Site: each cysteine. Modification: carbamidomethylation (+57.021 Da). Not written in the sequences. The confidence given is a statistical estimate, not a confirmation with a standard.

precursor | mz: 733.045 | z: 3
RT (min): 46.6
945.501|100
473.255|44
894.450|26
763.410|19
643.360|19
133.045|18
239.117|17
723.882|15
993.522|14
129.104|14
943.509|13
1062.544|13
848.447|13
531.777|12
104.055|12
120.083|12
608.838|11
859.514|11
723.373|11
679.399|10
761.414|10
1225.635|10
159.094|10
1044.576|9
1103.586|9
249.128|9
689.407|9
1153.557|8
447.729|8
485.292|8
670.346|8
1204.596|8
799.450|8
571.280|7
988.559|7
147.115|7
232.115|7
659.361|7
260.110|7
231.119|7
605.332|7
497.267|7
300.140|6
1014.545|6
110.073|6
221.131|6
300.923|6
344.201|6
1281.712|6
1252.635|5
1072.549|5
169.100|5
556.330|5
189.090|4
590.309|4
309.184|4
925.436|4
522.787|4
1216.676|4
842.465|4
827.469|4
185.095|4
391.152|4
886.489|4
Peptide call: TSSKPYVMVCVPSGVTEVEK
Reliability: 90%
Close rivals: none in contention
Elemental formula: C95H157N23O32S2; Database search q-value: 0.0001; Precursor neutral mass: 2196.113 Da
Peak annotations:
  147.115 y1
  761.414 y7
  848.447 y8
  945.501 y9
  473.255 y9++
  1044.576 y10
  522.787 y10++
  1204.596 y11
  670.346 y18+++
  189.090 b2
  763.410 b7
  894.450 b8
  447.729 b8++
  993.522 b9
  497.267 b9++
  1153.557 b10
  129.104 y1-H2O
  185.095 internal PS
  231.119 internal VM
  232.115 internal VC-CO
  260.110 internal VC
  391.152 internal MVC
  571.280 internal PSGVTE
  590.309 internal PYVMV
  104.055 M immonium
  133.045 C(cam) immonium
Likely also present: FGGGNILMKPAVAGSGVSAGGPVR, 3+, precursor 733.74. Ions: y5 485.292, y6 556.330, y7 643.360, b7 659.361, y9 799.450, y10 886.489, y11 943.509, y12 1014.545, y15 1281.712

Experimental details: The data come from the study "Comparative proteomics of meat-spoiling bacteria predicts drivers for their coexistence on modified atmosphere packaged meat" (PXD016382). Sample conditions: material: bacterial cells; medium: meat simulation medium; time: exponential growth phase. The sample was digested using trypsin. Acquisition details: instrument Q Exactive HF-X, fragmentation HCD.